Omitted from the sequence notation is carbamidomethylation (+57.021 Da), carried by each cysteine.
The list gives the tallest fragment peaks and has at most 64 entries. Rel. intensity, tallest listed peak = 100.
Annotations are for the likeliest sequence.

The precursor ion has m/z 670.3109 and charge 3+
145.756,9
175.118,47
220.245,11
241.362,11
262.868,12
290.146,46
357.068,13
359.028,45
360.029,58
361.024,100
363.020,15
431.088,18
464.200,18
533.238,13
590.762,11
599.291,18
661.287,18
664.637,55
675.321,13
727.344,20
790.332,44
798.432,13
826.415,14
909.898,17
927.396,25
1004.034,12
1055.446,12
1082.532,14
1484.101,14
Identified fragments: 175.12: y1; 290.15: y2; 464.20: y7++; 533.24: y4; 599.29: b5; 661.29: y5; 664.64: precursor-NH3+++; 727.34: b6; 790.33: y6; 826.42: b7; 927.40: y7; 1055.45: y8; 1082.53: b9
Best match: GREQQQVQQHEQNEDR
Chance of being right: 99%
Mods: none
Formula: C78H125N31O32
Monoisotopic mass: 2007.9107 Da
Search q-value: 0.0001
Species: Toxoplasma gondii
Residues the ladder does not order: G1-Q5, N13-E14

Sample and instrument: Sampled organism(s): Toxoplasma gondii GT1. Proteolysis: trypsin. Which instrument? Q Exactive Plus.